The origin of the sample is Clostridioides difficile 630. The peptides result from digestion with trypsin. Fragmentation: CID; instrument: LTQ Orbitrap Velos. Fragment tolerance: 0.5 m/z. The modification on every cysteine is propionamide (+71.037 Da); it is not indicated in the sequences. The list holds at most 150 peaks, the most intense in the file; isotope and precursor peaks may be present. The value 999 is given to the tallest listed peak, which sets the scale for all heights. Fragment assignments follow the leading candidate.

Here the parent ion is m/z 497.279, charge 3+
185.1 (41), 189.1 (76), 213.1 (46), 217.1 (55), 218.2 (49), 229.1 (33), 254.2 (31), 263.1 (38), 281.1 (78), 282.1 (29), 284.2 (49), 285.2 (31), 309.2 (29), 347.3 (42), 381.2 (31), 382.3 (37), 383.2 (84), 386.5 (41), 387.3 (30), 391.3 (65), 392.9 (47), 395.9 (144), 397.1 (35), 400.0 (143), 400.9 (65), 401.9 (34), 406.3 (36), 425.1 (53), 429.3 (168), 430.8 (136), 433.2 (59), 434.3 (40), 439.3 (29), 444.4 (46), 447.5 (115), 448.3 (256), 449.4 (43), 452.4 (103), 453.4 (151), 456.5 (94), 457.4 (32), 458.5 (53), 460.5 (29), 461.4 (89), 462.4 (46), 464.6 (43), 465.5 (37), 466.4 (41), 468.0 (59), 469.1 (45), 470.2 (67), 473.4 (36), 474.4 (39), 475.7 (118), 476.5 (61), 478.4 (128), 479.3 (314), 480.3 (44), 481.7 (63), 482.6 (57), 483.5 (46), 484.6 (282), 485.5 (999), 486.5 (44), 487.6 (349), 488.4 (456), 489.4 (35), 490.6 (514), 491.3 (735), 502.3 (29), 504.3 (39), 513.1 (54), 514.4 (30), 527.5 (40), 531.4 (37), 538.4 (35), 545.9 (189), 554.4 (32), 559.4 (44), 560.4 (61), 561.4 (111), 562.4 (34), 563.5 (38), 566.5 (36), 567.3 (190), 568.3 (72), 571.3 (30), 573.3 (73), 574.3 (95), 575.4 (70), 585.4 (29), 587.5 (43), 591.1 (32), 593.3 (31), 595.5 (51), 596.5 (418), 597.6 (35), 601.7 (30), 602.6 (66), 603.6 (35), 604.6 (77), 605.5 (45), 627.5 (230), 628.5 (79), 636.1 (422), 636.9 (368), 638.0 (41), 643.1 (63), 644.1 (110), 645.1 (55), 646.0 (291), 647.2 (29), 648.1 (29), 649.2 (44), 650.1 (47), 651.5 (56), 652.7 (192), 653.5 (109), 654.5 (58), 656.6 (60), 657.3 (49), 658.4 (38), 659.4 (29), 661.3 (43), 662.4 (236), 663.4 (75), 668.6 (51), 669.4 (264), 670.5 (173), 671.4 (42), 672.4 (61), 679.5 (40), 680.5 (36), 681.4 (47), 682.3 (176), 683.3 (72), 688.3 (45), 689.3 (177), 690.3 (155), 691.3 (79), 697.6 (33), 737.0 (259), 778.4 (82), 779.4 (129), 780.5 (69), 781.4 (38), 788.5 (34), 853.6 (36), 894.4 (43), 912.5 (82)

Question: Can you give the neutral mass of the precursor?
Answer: 1488.815 Da, from (m/z − 1.00728) × 3.

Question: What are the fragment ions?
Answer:
  347.3 y3
  448.3 y4
  561.4 y5
  662.4 y6
  395.9 y7++
  453.4 y8++
  545.9 y10++
  596.5 y11++
  646.0 y12++
  383.2 b4-NH3
  567.3 b6-H2O
  682.3 b7-H2O
  456.5 b9-H2O++
  491.3 precursor-H2O+++
  449.4 y4 iso1
  562.4 y5 iso1
  663.4 y6 iso1
  683.3 b7-H2O iso1

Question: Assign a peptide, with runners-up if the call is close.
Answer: QAVTNADKTITSIK (99%)